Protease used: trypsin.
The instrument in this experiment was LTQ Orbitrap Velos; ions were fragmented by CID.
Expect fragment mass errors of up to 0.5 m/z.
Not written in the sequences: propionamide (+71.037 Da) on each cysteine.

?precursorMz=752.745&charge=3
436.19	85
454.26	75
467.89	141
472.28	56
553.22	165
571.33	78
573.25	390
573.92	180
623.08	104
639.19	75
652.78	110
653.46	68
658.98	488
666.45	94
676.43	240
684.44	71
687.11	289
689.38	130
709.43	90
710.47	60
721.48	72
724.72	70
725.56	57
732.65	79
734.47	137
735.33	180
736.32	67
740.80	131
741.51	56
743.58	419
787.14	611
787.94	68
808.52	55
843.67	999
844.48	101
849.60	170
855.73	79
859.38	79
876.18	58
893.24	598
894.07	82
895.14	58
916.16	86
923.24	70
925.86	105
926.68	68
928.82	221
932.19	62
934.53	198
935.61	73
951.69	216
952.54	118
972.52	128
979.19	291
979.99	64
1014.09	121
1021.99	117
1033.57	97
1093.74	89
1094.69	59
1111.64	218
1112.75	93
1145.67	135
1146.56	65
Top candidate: EGLTAVISLKVPNPQFEGQTK [0.99]
Modified residues: none; Formula: C101H166N26O32; Monoisotopic mass: 2255.2161 Da; Explained intensity: 55%; Neutral mass: 2255.213 Da; Order not shown by the fragments: E1-L3, P12-N13, P14-Q15, F16-K21
Peak annotations: y6 = 709.43; y8 = 934.53; y8 2+ = 467.89; y10 = 1145.67; y10 2+ = 573.25; y11 2+ = 623.08; y12 2+ = 687.11; y13 2+ = 743.58; y14 2+ = 787.14; y15 2+ = 843.67; y16 2+ = 893.24; y17 2+ = 928.82; y18 2+ = 979.19; b5 = 472.28; b6 = 571.33; b7 = 684.44; b11 = 1111.64; b5-H2O = 454.26; b7-H2O = 666.45; b11-H2O = 1093.74; y8 isotope = 935.61; b11-H2O isotope = 1094.69; b11 isotope = 1112.75; y10 isotope = 1146.56